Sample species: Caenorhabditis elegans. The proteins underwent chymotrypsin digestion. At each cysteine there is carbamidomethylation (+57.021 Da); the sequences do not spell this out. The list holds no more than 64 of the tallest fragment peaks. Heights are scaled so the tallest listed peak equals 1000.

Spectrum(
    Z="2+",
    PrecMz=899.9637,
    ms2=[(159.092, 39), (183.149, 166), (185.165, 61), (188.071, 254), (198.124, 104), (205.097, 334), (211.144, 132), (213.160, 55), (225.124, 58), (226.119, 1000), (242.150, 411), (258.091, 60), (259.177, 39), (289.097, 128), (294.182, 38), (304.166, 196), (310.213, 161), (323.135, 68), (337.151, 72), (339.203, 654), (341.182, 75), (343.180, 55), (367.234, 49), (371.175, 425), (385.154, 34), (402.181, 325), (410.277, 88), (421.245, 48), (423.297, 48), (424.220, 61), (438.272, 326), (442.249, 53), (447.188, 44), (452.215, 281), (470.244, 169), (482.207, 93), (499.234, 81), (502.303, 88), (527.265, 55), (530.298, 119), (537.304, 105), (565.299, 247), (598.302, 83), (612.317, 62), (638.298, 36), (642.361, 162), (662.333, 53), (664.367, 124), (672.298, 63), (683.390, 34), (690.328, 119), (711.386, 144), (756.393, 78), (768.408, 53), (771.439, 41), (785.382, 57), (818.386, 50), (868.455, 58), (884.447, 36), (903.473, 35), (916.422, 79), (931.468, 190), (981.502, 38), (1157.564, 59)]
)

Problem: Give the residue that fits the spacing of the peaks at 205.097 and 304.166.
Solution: The gap is 99.069, which matches valine (V), residue mass 99.068.

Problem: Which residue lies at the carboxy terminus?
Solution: Tryptophan, written W.

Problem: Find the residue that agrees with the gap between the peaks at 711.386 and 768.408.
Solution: Measured gap 57.022 versus residue mass 57.021: a match to glycine (G).

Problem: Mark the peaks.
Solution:
205.097: y1
304.166: y2
642.361: y5
868.455: y7
242.150: b2
402.181: b3
499.234: b4
612.317: b5
711.386: b6
768.408: b7
931.468: b8
1157.564: b10
225.124: b2-NH3
385.154: b3-NH3
482.207: b4-NH3
683.390: a6
903.473: a8
310.213: internal-PIV
339.203: internal-PQI
367.234: internal-PIVG
371.175: internal-CPI
438.272: internal-PQIV
447.188: internal-GYPE
452.215: internal-PEPQ
470.244: internal-CPIV
530.298: internal-PIVGY
565.299: internal-PEPQI
664.367: internal-PEPQIV
159.092: imm W

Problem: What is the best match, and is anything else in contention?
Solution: IQCPIVGYPEPQIVW
How sure: 99%

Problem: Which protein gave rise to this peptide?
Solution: Ig-like domain-containing protein (zig-11, Q9BPN5), residues 170 to 184.

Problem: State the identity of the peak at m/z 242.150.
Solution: The ion b2 accounts for m/z 242.150: the first 2 residues (IQ), charge 1+.